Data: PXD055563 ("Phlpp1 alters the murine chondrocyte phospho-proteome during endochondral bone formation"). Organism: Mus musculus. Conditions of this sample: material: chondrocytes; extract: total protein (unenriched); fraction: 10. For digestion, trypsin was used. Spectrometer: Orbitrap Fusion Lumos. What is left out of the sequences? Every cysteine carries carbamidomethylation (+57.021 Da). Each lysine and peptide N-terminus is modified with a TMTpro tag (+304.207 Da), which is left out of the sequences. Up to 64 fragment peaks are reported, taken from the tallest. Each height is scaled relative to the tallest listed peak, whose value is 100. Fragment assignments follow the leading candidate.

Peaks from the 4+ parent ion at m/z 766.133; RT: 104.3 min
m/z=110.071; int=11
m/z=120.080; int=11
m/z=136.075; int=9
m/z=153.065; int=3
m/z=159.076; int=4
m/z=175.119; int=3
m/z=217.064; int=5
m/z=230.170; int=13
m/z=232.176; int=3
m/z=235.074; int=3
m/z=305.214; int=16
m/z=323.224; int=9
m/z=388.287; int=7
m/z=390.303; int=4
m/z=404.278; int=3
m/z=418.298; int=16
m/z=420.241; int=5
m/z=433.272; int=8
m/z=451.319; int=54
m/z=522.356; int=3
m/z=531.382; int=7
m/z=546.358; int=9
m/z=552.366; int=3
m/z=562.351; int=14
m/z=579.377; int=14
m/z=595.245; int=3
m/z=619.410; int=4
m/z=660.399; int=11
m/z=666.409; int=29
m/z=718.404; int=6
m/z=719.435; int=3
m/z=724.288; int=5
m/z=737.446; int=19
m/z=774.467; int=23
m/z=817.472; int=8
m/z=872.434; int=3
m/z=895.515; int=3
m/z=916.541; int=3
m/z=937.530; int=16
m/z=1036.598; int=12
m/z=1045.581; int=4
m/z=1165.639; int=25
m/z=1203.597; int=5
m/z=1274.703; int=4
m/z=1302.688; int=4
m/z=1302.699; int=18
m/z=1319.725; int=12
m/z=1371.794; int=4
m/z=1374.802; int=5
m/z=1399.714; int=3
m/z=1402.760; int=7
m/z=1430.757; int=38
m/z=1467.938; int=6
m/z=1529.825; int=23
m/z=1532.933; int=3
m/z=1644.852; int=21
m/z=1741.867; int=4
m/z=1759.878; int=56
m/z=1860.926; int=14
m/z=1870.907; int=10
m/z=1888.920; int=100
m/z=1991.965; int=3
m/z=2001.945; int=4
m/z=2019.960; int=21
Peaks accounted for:
- 451.319: y1
- 579.377: y2
- 666.409: y3
- 737.446: y4
- 895.515: y6
- 418.298: b1
- 531.382: b2
- 774.467: b4
- 937.530: b5
- 1036.598: b6
- 1165.639: b7
- 1302.699: b8
- 1430.757: b9
- 1529.825: b10
- 1644.852: b11
- 1759.878: b12
- 1888.920: b13
- 2019.960: b14
- 562.351: y2-NH3
- 719.435: y4-H2O
- 1741.867: b12-H2O
- 1870.907: b13-H2O
- 2001.945: b14-H2O
- 390.303: a1
- 1274.703: a8
- 1402.760: a9
- 1860.926: a13
- 1991.965: a14
- 159.076: SA internal
- 217.064: M(+15.99)S-H2O internal
- 235.074: M(+15.99)S internal
- 110.071: Imm-H
- 136.075: Imm-Y
- 305.214: intact tag
Proposed peptides:
#1 ILQDYVEHQVDDEMM(+15.99)SAASQK, 80%
#2 ILQDYVEHQVDDEM(+15.99)MSAASQK, 20%
Localization is not certain.
Species: Mus musculus
Precursor neutral mass: 3060.503 Da